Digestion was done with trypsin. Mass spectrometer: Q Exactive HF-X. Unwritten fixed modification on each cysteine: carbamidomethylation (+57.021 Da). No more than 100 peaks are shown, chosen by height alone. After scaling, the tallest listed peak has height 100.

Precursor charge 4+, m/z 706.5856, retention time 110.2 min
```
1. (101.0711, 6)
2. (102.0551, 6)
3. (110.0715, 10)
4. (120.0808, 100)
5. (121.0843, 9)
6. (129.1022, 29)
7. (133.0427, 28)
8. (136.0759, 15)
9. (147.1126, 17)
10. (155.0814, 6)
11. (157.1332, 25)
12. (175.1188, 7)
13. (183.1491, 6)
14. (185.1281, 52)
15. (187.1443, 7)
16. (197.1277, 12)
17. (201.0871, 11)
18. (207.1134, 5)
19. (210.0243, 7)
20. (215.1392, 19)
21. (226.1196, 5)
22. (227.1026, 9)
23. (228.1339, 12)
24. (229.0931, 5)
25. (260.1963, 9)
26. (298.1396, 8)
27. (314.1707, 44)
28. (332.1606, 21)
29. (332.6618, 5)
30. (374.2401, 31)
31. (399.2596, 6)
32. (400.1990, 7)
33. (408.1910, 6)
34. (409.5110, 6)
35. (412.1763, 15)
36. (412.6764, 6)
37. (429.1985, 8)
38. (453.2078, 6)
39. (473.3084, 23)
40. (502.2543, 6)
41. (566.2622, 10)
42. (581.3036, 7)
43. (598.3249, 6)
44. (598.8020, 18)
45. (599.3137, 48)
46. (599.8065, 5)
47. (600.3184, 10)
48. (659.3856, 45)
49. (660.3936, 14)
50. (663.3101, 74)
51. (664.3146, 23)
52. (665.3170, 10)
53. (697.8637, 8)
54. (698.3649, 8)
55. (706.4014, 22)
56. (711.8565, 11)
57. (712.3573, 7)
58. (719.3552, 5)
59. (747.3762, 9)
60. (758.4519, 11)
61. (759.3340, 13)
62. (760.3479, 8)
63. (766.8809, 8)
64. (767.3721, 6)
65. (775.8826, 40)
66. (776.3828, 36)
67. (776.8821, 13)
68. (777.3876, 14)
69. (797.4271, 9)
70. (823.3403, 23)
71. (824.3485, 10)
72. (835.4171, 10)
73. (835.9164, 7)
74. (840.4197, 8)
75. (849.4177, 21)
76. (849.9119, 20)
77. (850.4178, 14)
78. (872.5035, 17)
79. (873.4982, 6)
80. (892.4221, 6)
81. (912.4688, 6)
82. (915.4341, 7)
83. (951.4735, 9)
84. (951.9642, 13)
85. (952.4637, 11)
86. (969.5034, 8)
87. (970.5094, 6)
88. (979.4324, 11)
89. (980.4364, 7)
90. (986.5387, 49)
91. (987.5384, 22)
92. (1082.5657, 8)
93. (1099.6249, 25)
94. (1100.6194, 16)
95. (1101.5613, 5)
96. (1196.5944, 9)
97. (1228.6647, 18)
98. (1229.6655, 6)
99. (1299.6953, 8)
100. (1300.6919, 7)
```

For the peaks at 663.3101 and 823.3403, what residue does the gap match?
The observed gap, 160.0302, agrees with the residue mass of cysteine (C) with carbamidomethylation, 160.0306.

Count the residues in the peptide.
Residue count: 26.

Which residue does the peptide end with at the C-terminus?
That is lysine (K).

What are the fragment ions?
{"147.1126": "y1", "408.1910": "y3", "566.2622": "y5", "663.3101": "y6", "332.1606": "y6 2+", "823.3403": "y7", "412.1763": "y7 2+", "979.4324": "y9", "912.4688": "b8", "1082.5657": "b10", "1196.5944": "b11", "598.8020": "b11 2+", "711.8565": "b13 2+", "747.3762": "b14 2+", "775.8826": "b15 2+", "849.4177": "b16 2+", "951.4735": "b18 2+", "129.1022": "y1-H2O", "599.3137": "y6-CH4SO", "915.4341": "y9-CH4SO", "766.8809": "b15-H2O 2+", "767.3721": "b15-NH3 2+", "840.4197": "b16-H2O 2+", "298.1396": "internal PEA", "102.0551": "Imm-E", "110.0715": "Imm-H", "120.0808": "Imm-F", "133.0427": "Imm-C(cam)", "121.0843": "Imm-F 13C", "332.6618": "y6 2+ 13C", "412.6764": "y7 2+ 13C", "600.3184": "y6-CH4SO 13C", "664.3146": "y6 13C", "665.3170": "y6 13C2", "712.3573": "b13 2+ 13C", "776.3828": "b15 2+ 13C", "776.8821": "b15 2+ 13C2", "777.3876": "b15 2+ 13C3", "824.3485": "y7 13C", "849.9119": "b16 2+ 13C", "850.4178": "b16 2+ 13C2", "980.4364": "y9 13C"}

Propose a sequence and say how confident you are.
FDKDGVLHGINPEAGFFGVCPGTNM[Oxidation]K
Match confidence: almost certain
Lower-ranked matches: none
Probable co-eluting peptide: IAEINNVWVNLK (2+), giving b2 185.1281, y2 260.1963, b3 314.1707, y3 374.2401, y4 473.3084, y5 659.3856, y6 758.4519, y7 872.5035, y8 986.5387, y9 1099.6249, y10 1228.6647